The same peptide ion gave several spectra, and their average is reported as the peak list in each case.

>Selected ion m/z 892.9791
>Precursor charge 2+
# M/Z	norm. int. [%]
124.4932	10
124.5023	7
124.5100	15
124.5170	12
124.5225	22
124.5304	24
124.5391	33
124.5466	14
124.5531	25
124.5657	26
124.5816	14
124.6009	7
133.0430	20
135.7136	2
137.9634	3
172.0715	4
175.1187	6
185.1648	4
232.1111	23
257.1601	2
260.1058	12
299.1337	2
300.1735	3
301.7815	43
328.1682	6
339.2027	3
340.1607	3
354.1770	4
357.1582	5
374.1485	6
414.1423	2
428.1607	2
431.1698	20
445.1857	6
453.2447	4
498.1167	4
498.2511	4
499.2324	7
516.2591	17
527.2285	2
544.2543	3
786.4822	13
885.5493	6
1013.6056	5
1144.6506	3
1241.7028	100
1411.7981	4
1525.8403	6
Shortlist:
- C(cam)VNGLPMQVGLNTLLR (prob. 99%)
PTMs: carbamidomethylation on C1
Share of listed intensity explained: 46%
Cleavages seen: 9 of 15
Peak identities: 133.0430 is a(1); 172.0715 is NG internal; 175.1187 is y(1); 232.1111 is a(2); 260.1058 is b(2); 357.1582 is PMQ internal; 374.1485 is b(3); 414.1423 is b(4)-17; 431.1698 is b(4); 516.2591 is a(5); 527.2285 is b(5)-17; 544.2543 is b(5); 786.4822 is y(7); 885.5493 is y(8); 1013.6056 is y(9); 1144.6506 is y(10); 1241.7028 is y(11); 1411.7981 is y(13); 1525.8403 is y(14)

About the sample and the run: Species of origin: Escherichia coli. Fragmented using HCD.